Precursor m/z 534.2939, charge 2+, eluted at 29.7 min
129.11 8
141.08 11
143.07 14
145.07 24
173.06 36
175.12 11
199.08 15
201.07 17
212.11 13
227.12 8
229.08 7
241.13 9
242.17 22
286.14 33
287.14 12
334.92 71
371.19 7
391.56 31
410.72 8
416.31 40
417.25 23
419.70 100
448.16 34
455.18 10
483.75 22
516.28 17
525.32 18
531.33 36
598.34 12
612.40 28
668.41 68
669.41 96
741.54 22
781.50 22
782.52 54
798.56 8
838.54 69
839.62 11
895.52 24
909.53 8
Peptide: ASAPESGLLSK(+8) - very high
PTMs: a heavy SILAC label on K11
Chemical formula: C39[13C]6H78N10[15N]2O17
Error: -1.6 ppm
Intensity explained: 31%
Cleavages seen: 5 of 10
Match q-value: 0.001
Order not fixed by the main ion series: A1-S2, S6-L9, S10-K11
Labelled peaks:
m/z 242.17: y(2)
m/z 612.40: y(6)
m/z 741.54: y(7)
m/z 371.19: y(7) 2+
m/z 838.54: y(8)
m/z 419.70: y(8) 2+
m/z 909.53: y(9)
m/z 455.18: y(9) 2+
m/z 410.72: y(8)-H2O 2+
m/z 141.08: b(2)-H2O
m/z 212.11: b(3)-H2O
m/z 895.52: b(10)-H2O
m/z 839.62: y(8) isotope

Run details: The sample material stems from Homo sapiens. The study maps the human mitochondrial TOM complex interactome and identifies TRABD as a new interactor. In this dataset, HEK293 cells were treated with TRABD siRNA or non-targeting siRNA, SILAC labelled, and lysates were mixed to measure the effect of TRABD knockdown on the cellular proteome, in four biological replicates with a label switch. Experimental condition: strain: HEK293 Flp-In T-REx; material: whole cell lysate; medium: SILAC DMEM high glucose with 10% dialyzed FBS; time: 72 h after siRNA transfection; silac mix: TRABD siRNA versus non-targeting siRNA. Protein cleavage by trypsin. Spectra from Orbitrap Ascend, fragmentation method HCD. Fragment masses are of low resolution, good to about 0.5 m/z.